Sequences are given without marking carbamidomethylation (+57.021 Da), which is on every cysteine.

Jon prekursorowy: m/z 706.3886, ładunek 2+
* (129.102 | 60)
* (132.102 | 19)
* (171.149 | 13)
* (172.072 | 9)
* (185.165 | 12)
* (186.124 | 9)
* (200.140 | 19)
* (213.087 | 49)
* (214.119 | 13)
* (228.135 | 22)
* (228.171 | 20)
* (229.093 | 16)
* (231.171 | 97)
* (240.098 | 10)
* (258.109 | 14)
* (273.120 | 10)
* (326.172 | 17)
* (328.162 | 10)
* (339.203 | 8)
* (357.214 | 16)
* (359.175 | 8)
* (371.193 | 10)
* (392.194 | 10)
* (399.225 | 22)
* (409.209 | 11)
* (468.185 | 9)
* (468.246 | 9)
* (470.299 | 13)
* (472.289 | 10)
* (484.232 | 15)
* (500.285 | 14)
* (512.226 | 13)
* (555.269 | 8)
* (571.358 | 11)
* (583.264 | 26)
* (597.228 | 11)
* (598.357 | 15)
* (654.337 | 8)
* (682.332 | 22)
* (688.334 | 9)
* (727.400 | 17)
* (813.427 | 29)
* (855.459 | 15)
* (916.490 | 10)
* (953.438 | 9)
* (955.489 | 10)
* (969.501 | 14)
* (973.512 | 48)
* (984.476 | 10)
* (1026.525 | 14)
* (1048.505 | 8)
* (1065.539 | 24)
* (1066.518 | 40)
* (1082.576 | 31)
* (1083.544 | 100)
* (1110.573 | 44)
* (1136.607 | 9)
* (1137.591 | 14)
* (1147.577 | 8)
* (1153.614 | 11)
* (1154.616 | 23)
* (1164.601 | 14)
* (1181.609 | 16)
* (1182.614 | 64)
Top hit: KSGQVVPGYGHAVL, firm, 99%
Modified residues: none
Chemical formula: C64H102N18O18
Mass error: +0.5 ppm
Protein: Probable citrate synthase, mitochondrial (cts-1, P34575)
Taxon: Caenorhabditis elegans
Observed mass: 1410.763 Da
Ions assigned:
* (129.102 | 60) = none
* (132.102 | 19) = y1
* (171.149 | 13) = none
* (172.072 | 9) = none
* (185.165 | 12) = none
* (186.124 | 9) = none
* (200.140 | 19) = none
* (213.087 | 49) = none
* (214.119 | 13) = none
* (228.135 | 22) = none
* (228.171 | 20) = none
* (229.093 | 16) = none
* (231.171 | 97) = y2
* (240.098 | 10) = none
* (258.109 | 14) = none
* (273.120 | 10) = SGQ internal
* (326.172 | 17) = none
* (328.162 | 10) = none
* (339.203 | 8) = none
* (357.214 | 16) = none
* (359.175 | 8) = none
* (371.193 | 10) = none
* (392.194 | 10) = none
* (399.225 | 22) = none
* (409.209 | 11) = none
* (468.185 | 9) = none
* (468.246 | 9) = none
* (470.299 | 13) = none
* (472.289 | 10) = a5
* (484.232 | 15) = none
* (500.285 | 14) = b5
* (512.226 | 13) = PGYGH internal
* (555.269 | 8) = none
* (571.358 | 11) = none
* (583.264 | 26) = PGYGHA internal
* (597.228 | 11) = none
* (598.357 | 15) = none
* (654.337 | 8) = none
* (682.332 | 22) = none
* (688.334 | 9) = none
* (727.400 | 17) = none
* (813.427 | 29) = y8
* (855.459 | 15) = none
* (916.490 | 10) = b9
* (953.438 | 9) = none
* (955.489 | 10) = none
* (969.501 | 14) = none
* (973.512 | 48) = b10
* (984.476 | 10) = none
* (1026.525 | 14) = none
* (1048.505 | 8) = none
* (1065.539 | 24) = none
* (1066.518 | 40) = none
* (1082.576 | 31) = a11
* (1083.544 | 100) = none
* (1110.573 | 44) = b11
* (1136.607 | 9) = none
* (1137.591 | 14) = none
* (1147.577 | 8) = none
* (1153.614 | 11) = a12
* (1154.616 | 23) = none
* (1164.601 | 14) = none
* (1181.609 | 16) = b12
* (1182.614 | 64) = none

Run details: Material from Caenorhabditis elegans was analysed. Sample details: strain: syp-4::ha(ie29); gfp::cosa-1(meIs8); genotype: HA-tagged SYP-4, GFP-tagged COSA-1; material: meiotic nuclei from germline; time: young adult (48 hours after L1); medium: peptone-enriched nematode growth medium with E. coli OP50; treatment: bait: anti-HA antibody (SYP-4::HA); extract: anti-HA immunoprecipitation, in-gel digestion. Proteolytic enzyme: chymotrypsin.